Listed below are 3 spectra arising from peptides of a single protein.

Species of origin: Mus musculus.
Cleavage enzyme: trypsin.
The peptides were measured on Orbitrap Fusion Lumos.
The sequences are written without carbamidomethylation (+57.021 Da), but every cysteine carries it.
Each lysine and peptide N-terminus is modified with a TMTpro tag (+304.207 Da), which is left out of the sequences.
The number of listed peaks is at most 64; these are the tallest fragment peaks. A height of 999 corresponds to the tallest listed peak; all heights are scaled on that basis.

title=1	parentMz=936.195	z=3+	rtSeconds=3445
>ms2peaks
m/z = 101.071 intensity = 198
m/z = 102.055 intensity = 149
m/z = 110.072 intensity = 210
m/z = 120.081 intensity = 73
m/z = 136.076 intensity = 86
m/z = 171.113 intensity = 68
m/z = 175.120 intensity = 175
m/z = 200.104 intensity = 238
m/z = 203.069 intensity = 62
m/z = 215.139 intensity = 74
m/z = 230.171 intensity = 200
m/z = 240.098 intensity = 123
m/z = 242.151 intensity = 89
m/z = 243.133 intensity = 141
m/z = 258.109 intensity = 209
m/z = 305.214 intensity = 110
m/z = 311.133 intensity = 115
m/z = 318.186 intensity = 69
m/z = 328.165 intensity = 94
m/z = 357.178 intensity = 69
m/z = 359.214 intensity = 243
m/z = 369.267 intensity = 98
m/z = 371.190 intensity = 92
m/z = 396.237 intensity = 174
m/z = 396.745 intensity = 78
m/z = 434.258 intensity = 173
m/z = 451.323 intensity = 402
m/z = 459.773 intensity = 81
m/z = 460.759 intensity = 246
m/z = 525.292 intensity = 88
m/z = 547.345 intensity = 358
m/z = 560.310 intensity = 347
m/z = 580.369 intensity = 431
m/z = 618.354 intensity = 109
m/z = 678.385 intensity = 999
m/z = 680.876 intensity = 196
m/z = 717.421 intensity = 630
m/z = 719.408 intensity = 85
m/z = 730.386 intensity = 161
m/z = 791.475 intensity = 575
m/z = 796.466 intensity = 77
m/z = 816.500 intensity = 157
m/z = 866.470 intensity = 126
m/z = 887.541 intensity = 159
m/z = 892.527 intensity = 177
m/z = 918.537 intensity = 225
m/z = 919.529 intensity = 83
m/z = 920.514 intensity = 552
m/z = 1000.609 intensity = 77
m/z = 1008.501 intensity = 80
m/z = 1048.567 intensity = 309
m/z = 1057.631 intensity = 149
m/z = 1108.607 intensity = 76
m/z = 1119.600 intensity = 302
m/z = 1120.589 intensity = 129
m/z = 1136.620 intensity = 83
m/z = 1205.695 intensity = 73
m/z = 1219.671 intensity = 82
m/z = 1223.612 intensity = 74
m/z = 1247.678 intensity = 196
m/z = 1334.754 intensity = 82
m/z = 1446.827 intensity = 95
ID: ELMLEQAQILEFGLAVHEK
P(correct): 0.99
Labelled peaks:
* 101.071 = Q immonium
* 102.055 = E immonium
* 110.072 = H immonium
* 120.081 = F immonium
* 171.113 = int. GL
* 200.104 = int. QA
* 215.139 = int. LE-CO
* 240.098 = int. EQ-H2O
* 242.151 = int. QI
* 243.133 = int. LE
* 258.109 = int. EQ
* 305.214 = whole tag
* 318.186 = int. FGL
* 328.165 = int. QAQ
* 359.214 = y3 2+
* 434.258 = b1
* 451.323 = y1
* 547.345 = b2
* 580.369 = y2
* 678.385 = b3
* 717.421 = y3
* 791.475 = b4
* 816.500 = y4
* 887.541 = y5
* 920.514 = b5
* 1000.609 = y6
* 1048.567 = b6
* 1057.631 = y7
* 1119.600 = b7
* 1219.671 = a8
* 1247.678 = b8
* 1446.827 = y10

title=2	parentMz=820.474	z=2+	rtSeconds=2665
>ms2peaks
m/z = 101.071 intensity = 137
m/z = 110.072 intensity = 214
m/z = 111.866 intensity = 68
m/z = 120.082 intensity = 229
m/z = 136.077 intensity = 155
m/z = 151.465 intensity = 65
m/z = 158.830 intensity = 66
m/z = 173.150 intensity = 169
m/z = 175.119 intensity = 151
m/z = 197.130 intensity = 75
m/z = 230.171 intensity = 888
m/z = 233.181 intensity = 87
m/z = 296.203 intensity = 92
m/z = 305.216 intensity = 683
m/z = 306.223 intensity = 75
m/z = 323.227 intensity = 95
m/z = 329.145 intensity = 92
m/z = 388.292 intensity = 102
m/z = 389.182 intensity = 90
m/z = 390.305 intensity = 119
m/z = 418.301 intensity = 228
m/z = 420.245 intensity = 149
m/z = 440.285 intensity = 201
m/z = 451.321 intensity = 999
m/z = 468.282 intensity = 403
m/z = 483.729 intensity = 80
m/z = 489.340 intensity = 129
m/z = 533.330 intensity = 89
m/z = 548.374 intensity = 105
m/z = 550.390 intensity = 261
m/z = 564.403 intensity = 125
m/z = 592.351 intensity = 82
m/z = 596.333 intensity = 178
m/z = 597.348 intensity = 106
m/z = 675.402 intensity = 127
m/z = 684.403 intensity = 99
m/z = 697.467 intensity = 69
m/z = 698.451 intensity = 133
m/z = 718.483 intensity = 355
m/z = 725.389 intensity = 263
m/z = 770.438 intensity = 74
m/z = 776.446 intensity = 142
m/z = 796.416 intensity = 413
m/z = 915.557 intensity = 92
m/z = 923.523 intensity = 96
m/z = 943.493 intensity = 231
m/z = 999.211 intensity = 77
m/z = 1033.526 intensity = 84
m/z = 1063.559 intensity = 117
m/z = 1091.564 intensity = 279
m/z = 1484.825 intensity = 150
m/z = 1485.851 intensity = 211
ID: YQEAFFVK
P(correct): 0.99
Labelled peaks:
* 101.071 = Q immonium
* 120.082 = F immonium
* 136.077 = Y immonium
* 305.216 = whole tag
* 329.145 = int. QEA
* 440.285 = a1
* 451.321 = y1
* 468.282 = b1
* 550.390 = y2
* 596.333 = b2
* 697.467 = y3
* 725.389 = b3
* 796.416 = b4
* 915.557 = y5
* 943.493 = b5

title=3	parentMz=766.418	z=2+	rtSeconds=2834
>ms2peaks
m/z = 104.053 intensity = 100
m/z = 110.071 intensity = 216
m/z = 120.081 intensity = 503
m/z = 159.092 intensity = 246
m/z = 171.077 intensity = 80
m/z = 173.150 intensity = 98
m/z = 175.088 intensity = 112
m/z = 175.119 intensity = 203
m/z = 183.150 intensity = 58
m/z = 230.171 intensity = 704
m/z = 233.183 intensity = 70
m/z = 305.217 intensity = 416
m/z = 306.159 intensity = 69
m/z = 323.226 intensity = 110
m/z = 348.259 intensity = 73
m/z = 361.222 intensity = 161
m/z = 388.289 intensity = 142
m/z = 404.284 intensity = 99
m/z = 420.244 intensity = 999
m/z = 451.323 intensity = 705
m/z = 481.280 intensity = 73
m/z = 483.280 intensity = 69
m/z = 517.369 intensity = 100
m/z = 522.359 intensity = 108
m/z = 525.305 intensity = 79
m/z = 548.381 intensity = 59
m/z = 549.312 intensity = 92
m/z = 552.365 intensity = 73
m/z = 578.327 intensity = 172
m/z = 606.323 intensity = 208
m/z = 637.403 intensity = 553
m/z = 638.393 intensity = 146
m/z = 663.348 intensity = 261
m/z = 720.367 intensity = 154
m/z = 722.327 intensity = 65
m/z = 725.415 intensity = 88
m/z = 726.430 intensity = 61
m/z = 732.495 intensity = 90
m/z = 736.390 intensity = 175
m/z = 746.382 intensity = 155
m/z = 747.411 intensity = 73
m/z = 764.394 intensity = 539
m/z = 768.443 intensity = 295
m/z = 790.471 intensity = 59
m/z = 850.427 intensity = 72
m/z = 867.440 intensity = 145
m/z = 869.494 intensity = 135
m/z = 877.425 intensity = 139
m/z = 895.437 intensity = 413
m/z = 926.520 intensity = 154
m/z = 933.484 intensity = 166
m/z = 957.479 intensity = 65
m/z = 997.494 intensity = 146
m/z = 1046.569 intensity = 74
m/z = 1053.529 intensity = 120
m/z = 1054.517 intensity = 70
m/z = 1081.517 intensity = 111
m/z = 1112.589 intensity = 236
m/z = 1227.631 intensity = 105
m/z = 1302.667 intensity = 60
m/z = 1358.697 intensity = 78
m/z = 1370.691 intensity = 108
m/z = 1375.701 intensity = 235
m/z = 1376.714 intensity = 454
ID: DWGTMWK
P(correct): 0.99
Labelled peaks:
* 104.053 = M immonium
* 159.092 = W immonium
* 305.217 = whole tag
* 420.244 = b1
* 451.323 = y1
* 578.327 = a2
* 606.323 = b2
* 637.403 = y2
* 663.348 = b3
* 746.382 = b4-H2O
* 764.394 = b4
* 768.443 = y3
* 867.440 = a5
* 869.494 = y4
* 877.425 = b5-H2O
* 895.437 = b5
* 926.520 = y5
* 1081.517 = b6
* 1112.589 = y6

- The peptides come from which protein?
  Dedicator of cytokinesis protein 4 (Dock4, P59764).